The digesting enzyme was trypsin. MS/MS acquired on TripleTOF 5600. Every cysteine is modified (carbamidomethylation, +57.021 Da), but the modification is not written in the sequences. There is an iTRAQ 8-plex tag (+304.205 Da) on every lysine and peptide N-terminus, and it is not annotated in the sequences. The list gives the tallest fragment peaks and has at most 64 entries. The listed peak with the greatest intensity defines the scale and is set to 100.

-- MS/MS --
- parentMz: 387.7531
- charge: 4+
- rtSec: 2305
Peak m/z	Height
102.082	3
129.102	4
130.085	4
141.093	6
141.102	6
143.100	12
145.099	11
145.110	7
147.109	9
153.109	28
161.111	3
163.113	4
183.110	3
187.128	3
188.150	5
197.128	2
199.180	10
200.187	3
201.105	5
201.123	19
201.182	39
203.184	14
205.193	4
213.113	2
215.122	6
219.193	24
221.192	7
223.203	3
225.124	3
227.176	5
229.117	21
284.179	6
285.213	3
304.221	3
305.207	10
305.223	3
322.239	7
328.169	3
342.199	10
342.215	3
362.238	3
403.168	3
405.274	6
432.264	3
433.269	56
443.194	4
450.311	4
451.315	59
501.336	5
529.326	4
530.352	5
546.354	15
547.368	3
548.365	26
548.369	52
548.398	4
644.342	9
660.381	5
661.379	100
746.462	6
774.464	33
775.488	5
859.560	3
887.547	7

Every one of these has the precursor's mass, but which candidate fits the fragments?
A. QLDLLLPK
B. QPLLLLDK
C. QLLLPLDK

A. Count the b and y ions that match: 7 for A, 2 for B and 3 for C.

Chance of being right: 99%
Annotated peaks: 661.379 [b3], 451.315 [y1], 433.269 [b1], 548.369 [y2], 774.464 [b4], 229.117 [internal LD], 201.123 [internal LD-CO], 546.354 [b2], 199.180 [internal LL-CO], 342.199 [internal LDL], 887.547 [b5], 405.274 [a1], 227.176 [internal LL], 529.326 [b2-NH3]